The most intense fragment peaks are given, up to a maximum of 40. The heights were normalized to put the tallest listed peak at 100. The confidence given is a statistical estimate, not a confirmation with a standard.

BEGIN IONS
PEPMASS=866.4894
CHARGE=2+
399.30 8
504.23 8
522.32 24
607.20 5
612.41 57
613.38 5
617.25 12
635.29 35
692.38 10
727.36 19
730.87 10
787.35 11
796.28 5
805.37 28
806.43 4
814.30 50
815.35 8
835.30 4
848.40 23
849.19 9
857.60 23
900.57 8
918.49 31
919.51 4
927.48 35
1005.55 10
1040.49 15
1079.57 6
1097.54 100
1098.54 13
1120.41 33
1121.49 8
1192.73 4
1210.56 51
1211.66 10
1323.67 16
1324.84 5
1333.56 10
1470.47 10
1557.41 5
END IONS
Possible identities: {"GTLHLIGLLSDGGVHSR": "confident, 99%"}
Formula: C75H126N24O23
Monoisotopic mass: 1730.9428 Da
Precursor mass error: +12.4 ppm
Precursor neutral mass: 1730.964 Da
Interpreted peaks: 1097.54 y(11); 612.41 y(6); 1210.56 y(12); 814.30 y(8); 635.29 b(6); 927.48 y(9); 1120.41 b(11); 918.49 b(9); 805.37 b(8); 522.32 b(5); 857.60 prec-18^2; 727.36 y(7); 1323.67 y(13); 1040.49 y(10); 1098.54 y(11) isotope; 617.25 b(6)-18; 787.35 y(15)^2 or b(8)-18; 1333.56 b(14); 1005.55 b(10); 692.38 b(7); 1211.66 y(12) isotope; 730.87 y(14)^2; 504.23 b(5)-18; 1121.49 b(11) isotope; 815.35 y(8) isotope; 900.57 b(9)-18; 1079.57 y(11)-18; 613.38 y(6) isotope; 1324.84 y(13) isotope; 607.20 a(6); 796.28 y(8)-18; 919.51 b(9) isotope; 1192.73 y(12)-18; 806.43 b(8) isotope

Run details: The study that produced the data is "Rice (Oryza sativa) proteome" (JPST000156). The sample analysed here came from Oryza sativa. Sample conditions: material: undifferentiated cultured cells; extract: tryptic digest; fraction: IEF fraction 5. Enzyme used for proteolysis: trypsin. Acquisition instrument: LTQ Orbitrap. The fragment scans are low resolution (about ±0.5 m/z).